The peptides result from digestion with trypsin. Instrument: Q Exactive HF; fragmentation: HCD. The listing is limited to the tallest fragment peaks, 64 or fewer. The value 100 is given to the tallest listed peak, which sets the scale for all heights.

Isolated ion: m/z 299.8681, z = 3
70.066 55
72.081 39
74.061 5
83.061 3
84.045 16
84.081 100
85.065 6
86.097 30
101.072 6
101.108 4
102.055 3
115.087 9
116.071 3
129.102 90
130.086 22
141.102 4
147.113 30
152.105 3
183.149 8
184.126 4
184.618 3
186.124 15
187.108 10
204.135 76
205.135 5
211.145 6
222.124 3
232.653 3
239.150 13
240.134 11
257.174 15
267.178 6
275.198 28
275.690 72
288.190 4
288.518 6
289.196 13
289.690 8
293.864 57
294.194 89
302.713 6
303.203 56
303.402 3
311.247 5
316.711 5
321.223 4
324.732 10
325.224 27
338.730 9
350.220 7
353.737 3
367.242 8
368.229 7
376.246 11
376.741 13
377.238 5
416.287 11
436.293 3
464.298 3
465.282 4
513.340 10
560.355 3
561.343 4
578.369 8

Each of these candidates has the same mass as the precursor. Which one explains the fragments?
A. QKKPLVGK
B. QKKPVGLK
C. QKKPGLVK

It is A, QKKPLVGK.

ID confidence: confident
Matched peaks: 70.066 = immonium P | 72.081 = immonium V | 74.061 = y1++ | 84.045 = immonium Q-NH3 | 84.081 = immonium K-NH3 | 86.097 = immonium L/I | 101.072 = a1+ | 101.108 = immonium K | 129.102 = y1-H2O+ | 130.086 = y1-NH3+ | 147.113 = y1+ | 152.105 = y3++ | 183.149 = int. PL-CO | 184.126 = b3-H2O++ | 184.618 = b3-NH3++ | 186.124 = y2-H2O+ | 187.108 = y2-NH3+ | 204.135 = y2+ | 205.135 = y2+ 13C | 211.145 = int. PL | 232.653 = b4-H2O++ | 239.150 = b2-H2O+ | 240.134 = b2-NH3+ | 257.174 = y5++ | 289.196 = b5-H2O++ | 289.690 = b5-NH3++ | 293.864 = precursor-H2O+++ | 294.194 = precursor-NH3+++ | 303.203 = y3+ | 321.223 = y6++ | 338.730 = b6-H2O++ | 367.242 = b3-H2O+ | 368.229 = b3-NH3+ | 376.246 = b7++ | 416.287 = y4+ | 464.298 = b4-H2O+ | 465.282 = b4-NH3+ | 513.340 = y5+ | 578.369 = b5-NH3+